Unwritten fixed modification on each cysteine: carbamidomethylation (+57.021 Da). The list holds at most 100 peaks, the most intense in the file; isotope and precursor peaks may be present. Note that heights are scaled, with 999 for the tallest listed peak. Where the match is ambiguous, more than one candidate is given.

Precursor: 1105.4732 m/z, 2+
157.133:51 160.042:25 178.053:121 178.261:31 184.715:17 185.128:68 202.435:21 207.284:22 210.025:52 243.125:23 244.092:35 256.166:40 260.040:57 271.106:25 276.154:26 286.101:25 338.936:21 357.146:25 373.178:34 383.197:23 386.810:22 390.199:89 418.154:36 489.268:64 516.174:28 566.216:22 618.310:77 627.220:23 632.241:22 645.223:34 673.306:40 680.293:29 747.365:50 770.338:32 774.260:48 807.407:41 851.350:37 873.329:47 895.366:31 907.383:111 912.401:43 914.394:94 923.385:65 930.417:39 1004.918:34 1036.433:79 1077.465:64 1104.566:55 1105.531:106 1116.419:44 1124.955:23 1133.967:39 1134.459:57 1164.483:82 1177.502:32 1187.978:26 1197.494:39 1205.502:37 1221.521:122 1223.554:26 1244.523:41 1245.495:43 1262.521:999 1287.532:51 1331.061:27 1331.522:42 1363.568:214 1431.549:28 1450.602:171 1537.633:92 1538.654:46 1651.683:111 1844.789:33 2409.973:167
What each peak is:
* 276.154 = y2 +EK
* 390.199 = y3 +N
* 489.268 = y4 +V
* 618.310 = y5 +E
* 907.383 = y7 +CE
* 1036.433 = y8 +E
* 1262.521 = y10 +PE
* 1363.568 = y11 +T
* 1450.602 = y12 +S
* 1537.633 = y13 +S
* 1651.683 = y14 +N
* 185.128 = b2 +AL
* 256.166 = b3 +A
* 1245.495 = y10-NH3
* 930.417 = b10-H2O
* 157.133 = a2
* 244.092 = internal-EN
* 418.154 = internal-SSEN
* 516.174 = internal-PEEC
* 645.223 = internal-PEECE
* 774.260 = internal-PEECEE
Likeliest peptide: ALASSENSSTPEECEEVNEK
Match probability: 0.99
Other contenders: n/a
Error: -0.5 ppm | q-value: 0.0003 | Protein match: Nucleolar protein 56 (Nop56, Q9D6Z1) | Taxon: Mus musculus | Precursor neutral mass: 2208.932 Da

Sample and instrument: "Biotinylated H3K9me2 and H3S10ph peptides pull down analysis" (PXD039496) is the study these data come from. Source species: Mus musculus. Sample details: strain: EGFP-SSC cell line; material: spermatogonial stem cell lysate; treatment: H3K9me2 peptide bait; time: 48 h differentiation co-culture; extract: biotin-streptavidin peptide pull-down, on-bead digest. The digesting enzyme was trypsin. Instrument = Orbitrap Fusion Lumos. Processing: isotope clusters collapsed and converted to charge 1; other peaks left as measured.